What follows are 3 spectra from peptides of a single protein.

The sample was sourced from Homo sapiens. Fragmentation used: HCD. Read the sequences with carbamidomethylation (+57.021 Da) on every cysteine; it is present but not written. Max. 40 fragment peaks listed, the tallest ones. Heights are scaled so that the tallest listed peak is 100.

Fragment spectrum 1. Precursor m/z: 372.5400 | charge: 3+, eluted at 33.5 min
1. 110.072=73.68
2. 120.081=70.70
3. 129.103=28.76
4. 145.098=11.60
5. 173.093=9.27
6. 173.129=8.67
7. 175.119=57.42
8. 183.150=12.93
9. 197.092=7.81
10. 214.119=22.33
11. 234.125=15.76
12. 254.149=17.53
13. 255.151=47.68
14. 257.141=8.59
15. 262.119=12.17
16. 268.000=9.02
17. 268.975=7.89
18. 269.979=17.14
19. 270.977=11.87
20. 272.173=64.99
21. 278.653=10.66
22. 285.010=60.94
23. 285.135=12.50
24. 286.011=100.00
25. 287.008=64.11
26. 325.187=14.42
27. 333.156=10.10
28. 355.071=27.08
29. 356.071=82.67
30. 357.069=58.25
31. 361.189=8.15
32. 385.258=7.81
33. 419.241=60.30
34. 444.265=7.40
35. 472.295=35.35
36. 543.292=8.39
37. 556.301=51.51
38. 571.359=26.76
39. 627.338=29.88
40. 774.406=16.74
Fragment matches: y1 +R 175.119, y2 +P 272.173, y3 +F 419.241, y4 +H 556.301, y4^2 278.653, y5 +A 627.338, y6 +F 774.406, b3-NH3 325.187, b5-NH3 543.292, NFA internal 333.156, VNF internal 361.189, imm H 110.072, imm F 120.081
Best match: KVNFAHFPR
Confidence: 0.90

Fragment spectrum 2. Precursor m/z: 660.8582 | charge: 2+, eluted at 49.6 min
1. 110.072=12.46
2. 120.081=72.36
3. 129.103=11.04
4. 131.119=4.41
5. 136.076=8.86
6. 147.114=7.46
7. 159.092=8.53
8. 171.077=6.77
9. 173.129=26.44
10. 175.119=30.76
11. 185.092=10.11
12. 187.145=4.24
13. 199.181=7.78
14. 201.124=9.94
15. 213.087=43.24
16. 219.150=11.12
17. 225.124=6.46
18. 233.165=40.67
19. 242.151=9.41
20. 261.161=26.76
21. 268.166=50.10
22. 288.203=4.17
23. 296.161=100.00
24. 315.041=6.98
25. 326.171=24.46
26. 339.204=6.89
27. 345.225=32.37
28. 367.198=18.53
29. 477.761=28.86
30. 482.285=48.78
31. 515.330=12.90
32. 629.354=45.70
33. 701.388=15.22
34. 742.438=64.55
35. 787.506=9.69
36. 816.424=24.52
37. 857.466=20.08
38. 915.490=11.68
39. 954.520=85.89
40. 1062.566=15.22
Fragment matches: y1 +R 175.119, y2 +L 288.203, y3 +G 345.225, y4 +H 482.285, y5 +F 629.354, y6 +L 742.438, y7 +D 857.466, y8 +P 954.520, y8^2 477.761, b3 +(pyro)-QAL 296.161, b4 +A 367.198, a3 268.166, a4 339.204, PD-CO internal 185.092, PD internal 213.087, LF-CO internal 233.165, LF internal 261.161, PDL internal 326.171, imm H 110.072, imm F 120.081
Best match: (pyro)-QALAPDLFHGLR
Confidence: 0.98

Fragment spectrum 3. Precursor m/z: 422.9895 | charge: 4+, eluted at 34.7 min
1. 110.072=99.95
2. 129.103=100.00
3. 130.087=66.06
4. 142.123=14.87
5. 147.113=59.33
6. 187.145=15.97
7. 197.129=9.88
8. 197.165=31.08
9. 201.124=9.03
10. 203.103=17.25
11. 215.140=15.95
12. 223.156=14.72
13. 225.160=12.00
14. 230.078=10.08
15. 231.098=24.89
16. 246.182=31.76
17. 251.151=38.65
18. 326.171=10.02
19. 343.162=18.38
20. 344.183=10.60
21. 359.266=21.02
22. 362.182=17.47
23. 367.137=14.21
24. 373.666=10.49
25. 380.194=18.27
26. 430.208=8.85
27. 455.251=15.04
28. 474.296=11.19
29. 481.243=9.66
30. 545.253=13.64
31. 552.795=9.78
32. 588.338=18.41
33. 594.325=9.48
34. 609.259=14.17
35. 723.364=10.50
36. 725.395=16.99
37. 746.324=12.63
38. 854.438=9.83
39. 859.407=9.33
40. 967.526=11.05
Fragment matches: y1 +K 147.113, y2 +V 246.182, y3 +L 359.266, y4 +D 474.296, y5 +N 588.338, y6 +H 725.395, y7 +E 854.438, y8 +L 967.526, y9^2 +H 552.795, y1-H2O 129.103, y1-NH3 130.087, b2-NH3 225.160, b4-NH3 455.251, LT-CO internal 187.145, LT-H2O internal 197.129, TE-CO internal 203.103, LT internal 215.140, LH-CO internal 223.156, ND internal 230.078, TE internal 231.098, LH internal 251.151, LTE-H2O internal 326.171, NDL internal 343.162, LTE internal 344.183, ELH-H2O internal 362.182, HND internal 367.137, ELH internal 380.194, TELH internal 481.243, imm H 110.072
Best match: KLTELHLEHNDLVK
Confidence: 0.99

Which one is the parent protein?
Leucine-rich repeat transmembrane neuronal protein 1 (LRRTM1, Q86UE6).

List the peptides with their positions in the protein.
QALAPDLFHGLR (150-161), KLTELHLEHNDLVK (210-223), KVNFAHFPR (223-231).

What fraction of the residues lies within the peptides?
Sequence coverage is 7% (34 of 522 residues).